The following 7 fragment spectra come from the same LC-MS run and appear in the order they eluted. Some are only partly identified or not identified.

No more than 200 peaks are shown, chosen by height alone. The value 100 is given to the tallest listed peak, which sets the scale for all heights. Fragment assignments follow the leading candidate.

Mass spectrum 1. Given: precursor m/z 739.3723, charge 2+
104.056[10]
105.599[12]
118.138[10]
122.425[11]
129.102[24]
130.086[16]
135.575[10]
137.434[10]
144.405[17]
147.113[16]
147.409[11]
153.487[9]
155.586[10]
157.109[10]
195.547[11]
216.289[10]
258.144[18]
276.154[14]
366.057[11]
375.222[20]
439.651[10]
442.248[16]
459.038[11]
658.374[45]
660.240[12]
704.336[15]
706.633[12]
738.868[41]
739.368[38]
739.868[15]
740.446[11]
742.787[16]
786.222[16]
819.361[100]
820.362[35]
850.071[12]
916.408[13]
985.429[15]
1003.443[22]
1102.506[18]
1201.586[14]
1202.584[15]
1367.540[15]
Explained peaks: none made
Suggested sequence: none found

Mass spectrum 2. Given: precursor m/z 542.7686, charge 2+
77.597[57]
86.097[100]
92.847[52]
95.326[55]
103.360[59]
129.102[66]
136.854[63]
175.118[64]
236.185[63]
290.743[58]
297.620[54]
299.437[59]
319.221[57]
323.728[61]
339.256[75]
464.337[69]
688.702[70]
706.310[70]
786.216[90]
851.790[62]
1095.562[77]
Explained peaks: none made
Suggested sequence: unknown

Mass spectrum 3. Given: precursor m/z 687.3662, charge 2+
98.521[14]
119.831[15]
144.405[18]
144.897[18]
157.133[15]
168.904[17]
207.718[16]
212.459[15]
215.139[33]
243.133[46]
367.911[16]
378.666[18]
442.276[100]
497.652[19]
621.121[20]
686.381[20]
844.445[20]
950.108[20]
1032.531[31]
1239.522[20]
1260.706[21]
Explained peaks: 442.276 y4; 844.445 y8; 1032.531 y10; 243.133 b2; 215.139 a2
Suggested sequence: ELVSTLSSDPAVR
ID confidence: strong
Competing matches: none found
PTMs: none
Cleavages seen: 4 of 12
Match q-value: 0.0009

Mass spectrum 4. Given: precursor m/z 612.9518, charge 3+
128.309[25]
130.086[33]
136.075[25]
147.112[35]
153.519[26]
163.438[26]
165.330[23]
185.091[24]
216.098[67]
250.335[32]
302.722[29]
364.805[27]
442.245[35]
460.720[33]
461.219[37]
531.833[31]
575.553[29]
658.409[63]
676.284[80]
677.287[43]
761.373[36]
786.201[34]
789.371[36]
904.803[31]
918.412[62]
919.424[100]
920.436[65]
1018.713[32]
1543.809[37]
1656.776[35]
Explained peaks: none made
Suggested sequence: unidentified

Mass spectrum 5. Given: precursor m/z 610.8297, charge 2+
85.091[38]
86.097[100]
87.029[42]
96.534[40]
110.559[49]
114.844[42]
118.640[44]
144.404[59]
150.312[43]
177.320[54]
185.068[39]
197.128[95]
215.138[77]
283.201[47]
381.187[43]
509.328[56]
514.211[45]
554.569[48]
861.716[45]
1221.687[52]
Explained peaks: none made
Suggested sequence: unassigned

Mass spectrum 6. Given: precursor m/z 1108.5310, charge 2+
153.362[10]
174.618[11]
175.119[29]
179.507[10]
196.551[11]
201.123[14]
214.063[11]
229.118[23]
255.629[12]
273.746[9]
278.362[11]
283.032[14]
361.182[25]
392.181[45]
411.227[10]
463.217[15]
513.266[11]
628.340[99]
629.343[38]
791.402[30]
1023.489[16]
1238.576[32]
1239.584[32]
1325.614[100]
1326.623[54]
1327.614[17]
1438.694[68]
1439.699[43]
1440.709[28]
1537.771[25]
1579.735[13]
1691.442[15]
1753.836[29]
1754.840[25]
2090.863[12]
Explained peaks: none made
Suggested sequence: no confident match

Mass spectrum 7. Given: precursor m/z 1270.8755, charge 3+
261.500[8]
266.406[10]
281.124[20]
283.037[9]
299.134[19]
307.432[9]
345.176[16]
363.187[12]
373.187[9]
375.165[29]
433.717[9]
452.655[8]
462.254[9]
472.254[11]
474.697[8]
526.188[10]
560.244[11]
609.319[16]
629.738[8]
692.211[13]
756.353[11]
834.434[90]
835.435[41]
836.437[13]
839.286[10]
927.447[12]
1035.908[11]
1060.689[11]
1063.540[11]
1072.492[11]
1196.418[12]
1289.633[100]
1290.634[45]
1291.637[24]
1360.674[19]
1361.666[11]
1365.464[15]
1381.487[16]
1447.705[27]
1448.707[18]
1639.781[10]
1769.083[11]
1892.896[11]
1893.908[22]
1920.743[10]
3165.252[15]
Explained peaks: 363.187 y3; 462.254 y4; 609.319 y5; 834.434 y7; 1063.540 y9; 1289.633 y11; 1360.674 y12; 1447.705 y13; 1892.896 y17; 692.211 b6; 839.286 b7; 1196.418 b10; 1381.487 b13; 345.176 y3-H2O; 281.124 internal PNS-H2O; 299.134 internal PNS; 373.187 internal PQF; 375.165 internal PNY; 472.254 internal PQFV; 835.435 y7 13C; 836.437 y7 13C2; 1290.634 y11 13C; 1291.637 y11 13C2; 1448.707 y13 13C; 1893.908 y17 13C
Suggested sequence: DGPMC(cam)MFDNQGGAPNYYPNSFSAPETQPQFVESK
ID confidence: strong
Competing matches: none found
PTMs: carbamidomethylation on C5
Cleavages seen: 13 of 33
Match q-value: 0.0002

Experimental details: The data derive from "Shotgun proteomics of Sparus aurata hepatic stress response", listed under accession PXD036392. Species: Sparus aurata. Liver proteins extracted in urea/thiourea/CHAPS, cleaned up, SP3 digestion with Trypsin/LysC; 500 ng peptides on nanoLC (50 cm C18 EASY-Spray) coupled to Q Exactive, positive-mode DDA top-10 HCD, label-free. Peptides were produced with trypsin as the protease. Analysis was carried out on Q Exactive.